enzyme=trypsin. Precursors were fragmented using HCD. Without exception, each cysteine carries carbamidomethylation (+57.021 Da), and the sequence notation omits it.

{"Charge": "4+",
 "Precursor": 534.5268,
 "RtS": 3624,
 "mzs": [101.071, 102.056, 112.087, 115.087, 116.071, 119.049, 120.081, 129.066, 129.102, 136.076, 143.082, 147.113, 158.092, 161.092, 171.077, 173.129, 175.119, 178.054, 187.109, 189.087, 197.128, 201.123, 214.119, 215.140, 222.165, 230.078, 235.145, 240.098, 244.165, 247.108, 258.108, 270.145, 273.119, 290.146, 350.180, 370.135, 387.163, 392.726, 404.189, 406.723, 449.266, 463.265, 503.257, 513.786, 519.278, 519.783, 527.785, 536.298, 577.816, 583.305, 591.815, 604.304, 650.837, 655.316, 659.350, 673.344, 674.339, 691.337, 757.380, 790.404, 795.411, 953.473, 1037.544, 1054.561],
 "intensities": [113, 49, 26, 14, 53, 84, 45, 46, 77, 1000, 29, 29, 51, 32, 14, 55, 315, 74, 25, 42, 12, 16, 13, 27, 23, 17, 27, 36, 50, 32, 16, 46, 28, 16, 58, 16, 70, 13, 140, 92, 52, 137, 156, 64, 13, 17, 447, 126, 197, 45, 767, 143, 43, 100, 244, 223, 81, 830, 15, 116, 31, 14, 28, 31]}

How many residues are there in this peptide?
The peptide has 17 residues.

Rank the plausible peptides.
RREQELLEQYVSTVNDR
Confidence: firm, 99%

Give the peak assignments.
101.07 is imm Q | 102.06 is imm E | 112.09 is imm R-NH3 | 136.08 is imm Y | 158.09 is y1-NH3 | 161.09 is int. ST-CO | 171.08 is int. ST-H2O | 173.13 is int. TV-CO | 175.12 is y1 | 187.11 is int. VS | 189.09 is int. ST | 201.12 is int. TV | 214.12 is int. VN | 230.08 is int. ND | 240.10 is int. EQ-H2O | 258.11 is int. EQ | 273.12 is y2-NH3 | 290.15 is y2 | 350.18 is b5^2+ | 387.16 is y3-NH3 | 404.19 is y3 | 406.72 is b6^2+ | 463.27 is b7^2+ | 503.26 is y4 | 519.28 is b8-NH3^2+ | 527.79 is b8^2+ | 583.31 is b9-NH3^2+ | 591.82 is b9^2+ | 604.30 is y5 | 673.34 is b10^2+ | 691.34 is y6 | 790.40 is y7 | 795.41 is b6-NH3 | 953.47 is y8 | 1037.54 is b8-NH3 | 1054.56 is b8

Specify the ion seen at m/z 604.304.
m/z: 604.304 | Ion: y5 | Description: the last 5 residues (TVNDR), charge 1+